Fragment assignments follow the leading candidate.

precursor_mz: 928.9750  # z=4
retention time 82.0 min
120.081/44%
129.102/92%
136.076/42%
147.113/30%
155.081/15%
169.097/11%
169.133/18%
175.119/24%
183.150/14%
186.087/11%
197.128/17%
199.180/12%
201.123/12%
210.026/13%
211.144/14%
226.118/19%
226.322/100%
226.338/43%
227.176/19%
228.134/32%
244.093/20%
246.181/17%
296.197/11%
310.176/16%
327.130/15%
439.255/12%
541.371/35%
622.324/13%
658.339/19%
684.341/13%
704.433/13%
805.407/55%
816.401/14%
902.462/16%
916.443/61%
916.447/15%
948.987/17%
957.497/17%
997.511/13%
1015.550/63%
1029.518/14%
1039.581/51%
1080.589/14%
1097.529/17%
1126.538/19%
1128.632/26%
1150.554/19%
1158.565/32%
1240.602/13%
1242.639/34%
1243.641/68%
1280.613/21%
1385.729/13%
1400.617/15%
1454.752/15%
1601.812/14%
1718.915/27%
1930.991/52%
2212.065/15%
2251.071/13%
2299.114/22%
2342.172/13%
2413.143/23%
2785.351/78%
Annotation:
147.113 → y1
246.181 → y2
541.371 → y5
704.433 → y6
1080.589 → y10
1718.915 → y15
1930.991 → y17
2342.172 → y20
1454.752 → y25++
658.339 → b6
805.407 → b7
902.462 → b8
1015.550 → b9
1128.632 → b10
129.102 → y1-H2O
957.497 → y17-NH3++
1601.812 → b14-H2O
296.197 → internal PVV
439.255 → internal PLID
120.081 → F immonium
136.076 → Y immonium
Top candidate: KLGTEEFPLIDQTFYPN[Deamidated]HKEMLSSTTYPVVVK
ID confidence: more likely than not, 75%
Other possibilities: none
Observed mass: 3711.871 Da

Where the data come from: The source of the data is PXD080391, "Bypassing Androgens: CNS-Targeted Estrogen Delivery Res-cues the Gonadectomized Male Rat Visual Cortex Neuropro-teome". Species sampled: Rattus norvegicus. Sample details: strain: Brown Norway; material: visual cortex. Protein digestion was performed with trypsin. Instrument: Orbitrap Exploris 480.